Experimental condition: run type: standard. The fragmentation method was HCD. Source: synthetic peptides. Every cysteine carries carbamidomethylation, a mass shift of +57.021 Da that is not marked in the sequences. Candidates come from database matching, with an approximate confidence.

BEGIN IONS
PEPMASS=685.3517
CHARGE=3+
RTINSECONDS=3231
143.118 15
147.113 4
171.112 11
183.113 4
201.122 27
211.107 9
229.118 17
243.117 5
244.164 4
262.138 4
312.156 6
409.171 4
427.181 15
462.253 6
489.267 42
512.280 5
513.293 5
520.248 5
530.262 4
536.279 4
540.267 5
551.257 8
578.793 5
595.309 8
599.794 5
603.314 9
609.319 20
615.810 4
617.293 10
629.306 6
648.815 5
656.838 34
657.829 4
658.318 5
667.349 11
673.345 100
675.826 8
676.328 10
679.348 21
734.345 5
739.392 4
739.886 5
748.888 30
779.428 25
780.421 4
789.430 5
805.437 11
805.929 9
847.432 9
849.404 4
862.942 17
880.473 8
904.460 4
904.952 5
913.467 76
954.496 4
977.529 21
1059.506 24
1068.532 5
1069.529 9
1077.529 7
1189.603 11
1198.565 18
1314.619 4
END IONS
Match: EVTDLGHLPDPTGIFSLDK, probability 99%
Modifications: none
Molecular formula: C92H144N22O31
Precursor mass error: -1.7 ppm
Measured neutral mass: 2053.033 Da
Residues the ladder does not order: E1-V2, G6-L8, P9-D10, G13-I14, S16-L17
Fragment ions: 147.113 y1 | 262.138 y2 | 462.253 y4 | 609.319 y5 | 779.428 y7 | 880.473 y8 | 977.529 y9 | 489.267 y9^2 | 1189.603 y11 | 595.309 y11^2 | 748.888 y14^2 | 805.437 y15^2 | 862.942 y16^2 | 913.467 y17^2 | 229.118 b2 | 1077.529 b10 | 739.886 y14-H2O^2 | 904.460 y17-H2O^2 | 904.952 y17-NH3^2 | 954.496 y18-NH3^2 | 211.107 b2-H2O | 312.156 b3-H2O | 427.181 b4-H2O | 540.267 b5-H2O | 734.345 b7-H2O | 847.432 b8-H2O | 1059.506 b10-H2O | 530.262 b10-H2O^2 | 629.306 b12-H2O^2 | 1314.619 b13-H2O | 201.122 a2 | 679.348 prec-H2O^3 | 143.118 internal LG-CO | 171.112 internal LG | 603.314 internal PTGIFS